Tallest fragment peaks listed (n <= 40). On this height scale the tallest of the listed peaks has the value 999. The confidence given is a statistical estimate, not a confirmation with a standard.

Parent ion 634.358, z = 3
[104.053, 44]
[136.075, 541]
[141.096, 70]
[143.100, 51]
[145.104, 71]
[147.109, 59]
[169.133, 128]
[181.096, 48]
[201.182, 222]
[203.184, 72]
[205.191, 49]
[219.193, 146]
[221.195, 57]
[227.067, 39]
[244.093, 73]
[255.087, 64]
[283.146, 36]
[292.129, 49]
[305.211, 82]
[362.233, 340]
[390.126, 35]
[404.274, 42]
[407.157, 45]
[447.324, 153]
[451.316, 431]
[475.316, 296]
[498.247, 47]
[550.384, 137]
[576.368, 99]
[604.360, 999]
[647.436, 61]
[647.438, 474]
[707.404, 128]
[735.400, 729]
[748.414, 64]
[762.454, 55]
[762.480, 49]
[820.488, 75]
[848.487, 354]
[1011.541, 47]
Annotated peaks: y(1) +K[iTRAQ8plex] = 451.316, y(2) +V = 550.384, y(3) +P = 647.438, y(4) +D = 762.454, b(1) +[iTRAQ8plex]-G = 362.233, b(2) +I = 475.316, b(3) +E = 604.360, b(4) +M = 735.400, b(5) +L = 848.487, b(6) +Y = 1011.541, a(2) = 447.324, a(3) = 576.368, a(4) = 707.404, a(5) = 820.488, int. QD = 244.093, int. YQ = 292.129, int. YQD = 407.157, imm. M = 104.053, imm. Y = 136.075, whole tag = 305.211
Rank 1: [iTRAQ8plex]-GIEMLYQDPVK[iTRAQ8plex], very strong
Elemental formula: C72[13C]14H141N19[15N]2O24S | Order not fixed by the main ion series: none

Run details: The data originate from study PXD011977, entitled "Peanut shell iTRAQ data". The sample was sourced from Arachis hypogaea. Conditions of this sample: run type: fraction series; material: shell; extract: high-pH reversed-phase peptide fraction; itraq channels: mixed treatment conditions. Proteins were subjected to digestion with trypsin. For these measurements the instrument was TripleTOF 5600.